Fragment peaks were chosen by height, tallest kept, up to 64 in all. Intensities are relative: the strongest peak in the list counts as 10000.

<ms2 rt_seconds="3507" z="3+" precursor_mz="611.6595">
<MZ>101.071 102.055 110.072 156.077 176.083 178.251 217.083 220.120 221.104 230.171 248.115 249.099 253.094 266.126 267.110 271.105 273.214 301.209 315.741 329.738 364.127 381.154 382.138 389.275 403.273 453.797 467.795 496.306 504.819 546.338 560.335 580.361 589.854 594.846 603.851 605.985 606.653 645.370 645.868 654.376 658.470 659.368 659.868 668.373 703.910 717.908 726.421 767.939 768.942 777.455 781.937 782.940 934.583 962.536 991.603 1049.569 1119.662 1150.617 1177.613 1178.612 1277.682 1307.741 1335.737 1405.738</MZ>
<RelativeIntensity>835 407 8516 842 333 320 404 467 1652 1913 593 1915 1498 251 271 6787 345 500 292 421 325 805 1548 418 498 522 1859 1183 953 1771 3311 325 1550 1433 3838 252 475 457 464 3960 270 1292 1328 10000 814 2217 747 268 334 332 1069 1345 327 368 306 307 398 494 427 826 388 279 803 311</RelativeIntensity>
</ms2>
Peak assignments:
mz,ion
271.105,y2
301.209,b1
658.470,b2
329.738,b2^2+
403.273,b3^2+
934.583,b4
467.795,b4^2+
991.603,b5
496.306,b5^2+
1119.662,b6
560.335,b6^2+
603.851,b7^2+
1335.737,b8
668.373,b8^2+
717.908,b9^2+
781.937,b10^2+
253.094,y2-18
381.154,y3-18
382.138,y3-17
594.846,b7-18^2+
659.368,b8-18^2+
273.214,a1
1307.741,a8
605.985,precursor-17^3+
217.083,internal-SE
266.126,internal-QH
101.071,immonium Q
102.055,immonium E
110.072,immonium H
230.171,intact tag
659.868,b8-18^2+ 13C
ID: (tmt)-AK(tmt)FEGQSEVQHD (0.99)
Modifications: a TMT 6/10/11-plex tag on the N-terminus and a TMT 6/10/11-plex tag on K2 | Chemical formula: C74[13C]8H127N19[15N]2O26 | Calculated mass: 1831.9470 Da | Precursor mass error: +5.3 ppm | Share of listed intensity explained: 69% | Bonds covered: 10 of 11 | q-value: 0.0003 | Protein: Oligopeptide/dipeptide ABC transporter, ATPase subunit (Dhaf_3018, B8FZY0) | Measured neutral mass: 1831.957 Da

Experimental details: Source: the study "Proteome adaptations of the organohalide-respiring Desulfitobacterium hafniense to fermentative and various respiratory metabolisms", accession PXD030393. The material is from Desulfitobacterium hafniense DCB-2. Sample conditions: strain: DCB-2; material: cells; extract: OFF-Gel peptide fraction; fraction: 03. Cleavage enzyme: trypsin. Acquisition details: instrument Orbitrap Fusion Lumos, fragmentation HCD.